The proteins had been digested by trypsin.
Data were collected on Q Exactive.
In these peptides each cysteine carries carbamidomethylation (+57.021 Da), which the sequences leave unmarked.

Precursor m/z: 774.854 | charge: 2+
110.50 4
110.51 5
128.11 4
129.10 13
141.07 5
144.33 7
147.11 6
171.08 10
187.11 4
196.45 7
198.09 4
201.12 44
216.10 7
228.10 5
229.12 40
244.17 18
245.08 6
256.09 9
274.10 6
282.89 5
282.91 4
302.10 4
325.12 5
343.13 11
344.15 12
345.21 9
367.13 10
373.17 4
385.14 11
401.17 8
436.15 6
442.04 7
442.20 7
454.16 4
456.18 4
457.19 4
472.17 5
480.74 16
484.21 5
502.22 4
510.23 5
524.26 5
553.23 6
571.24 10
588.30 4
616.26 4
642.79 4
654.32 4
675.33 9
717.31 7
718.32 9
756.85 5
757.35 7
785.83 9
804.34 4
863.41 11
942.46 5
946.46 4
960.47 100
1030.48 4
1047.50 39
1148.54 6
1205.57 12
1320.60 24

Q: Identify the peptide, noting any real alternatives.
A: VEDGTSPSTSNETPK
Posterior probability: 99%

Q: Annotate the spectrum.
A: 129.10 y1-H2O | 147.11 y1 | 201.12 a2 | 229.12 b2 | 244.17 y2 | 245.08 int ED | 256.09 int DGT-H2O | 274.10 int DGT | 302.10 int EDG | 344.15 b3 | 345.21 y3 | 373.17 a4 | 401.17 b4 | 442.20 int NETP | 480.74 y9²⁺ | 484.21 b5-H2O | 502.22 b5 | 524.26 y10²⁺ | 571.24 b6-H2O | 588.30 y5 | 616.26 int PSTSNE | 675.33 y6 | 863.41 y8 | 942.46 y9-H2O | 960.47 y9 | 1047.50 y10 | 1148.54 y11 | 1205.57 y12 | 1320.60 y13

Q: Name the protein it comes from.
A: Myristoylated alanine-rich C-kinase substrate (marcksa, A0A671UES0), residues 129 to 143.

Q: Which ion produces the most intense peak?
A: The ion observed at m/z 960.47 is y9. It represents the last 9 residues (PSTSNETPK), charge 1+.

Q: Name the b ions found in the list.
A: b2, b3, b4 and b5.